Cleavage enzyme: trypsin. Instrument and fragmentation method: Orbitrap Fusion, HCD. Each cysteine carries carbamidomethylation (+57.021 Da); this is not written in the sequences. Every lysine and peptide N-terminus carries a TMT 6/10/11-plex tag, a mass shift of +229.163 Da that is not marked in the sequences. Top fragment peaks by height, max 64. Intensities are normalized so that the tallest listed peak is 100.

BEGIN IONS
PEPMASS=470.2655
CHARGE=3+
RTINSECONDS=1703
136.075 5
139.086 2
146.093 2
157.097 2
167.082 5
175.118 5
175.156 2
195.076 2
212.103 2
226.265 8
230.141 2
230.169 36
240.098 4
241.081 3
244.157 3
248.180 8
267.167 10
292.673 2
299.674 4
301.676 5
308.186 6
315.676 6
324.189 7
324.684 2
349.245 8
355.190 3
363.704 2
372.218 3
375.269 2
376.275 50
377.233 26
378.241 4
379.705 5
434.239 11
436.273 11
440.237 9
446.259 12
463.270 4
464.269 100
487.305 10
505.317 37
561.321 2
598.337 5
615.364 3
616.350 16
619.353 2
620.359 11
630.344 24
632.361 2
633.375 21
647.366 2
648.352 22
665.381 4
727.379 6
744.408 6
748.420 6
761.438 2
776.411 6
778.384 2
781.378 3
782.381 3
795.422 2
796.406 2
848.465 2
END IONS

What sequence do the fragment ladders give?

The precursor's neutral mass is 1407.775 Da, given m/z 470.2655 and charge 3+.

y ladder (C-terminus first), start = water + proton (19.018):
y1 376.275: +357.257 = K(+229.16)
y2 505.317: +129.042 = E
y3 633.375: +128.058 = Q
y4 761.438: +128.063 = Q
y5 848.465: +87.027 = S
Last y ion to whole peptide (MH+): 560.32 = an open gap

b series from the N-terminal end, starting value H+ (1.007):
b2 464.269: +463.262 = possibly A + Y, or F + S, or H + P, after taking off the terminal +229.16 (order not shown)
b3 561.321: +97.052 = P
b4 648.352: +87.031 = S
b5 776.411: +128.059 = Q
Mass difference, last b ion to MH+ minus H2O: 614.36 = an open gap

Reading, N- to C-terminus: {463.262}PSQQEK (unresolved stretches are given as masses).

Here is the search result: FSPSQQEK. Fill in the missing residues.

(+229.16)-FS weighs 463.263, for the gap of 463.262.
Whole peptide: calculated 1407.776 Da, measured 1407.775.

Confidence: firm
Labelled peaks:
376.275 → y1+ +K
505.317 → y2+ +E
633.375 → y3+ +Q
761.438 → y4+ +Q
848.465 → y5+ +S
464.269 → b2+ +FS
561.321 → b3+ +P
648.352 → b4+ +S
776.411 → b5+ +Q
487.305 → y2-H2O+
244.157 → y2-H2O++
615.364 → y3-H2O+
616.350 → y3-NH3+
308.186 → y3-H2O++
744.408 → y4-NH3+
372.218 → y4-H2O++
446.259 → b2-H2O+
630.344 → b4-H2O+
349.245 → a1+
436.273 → a2+
620.359 → a4+
748.420 → a5+
230.169 → intact tag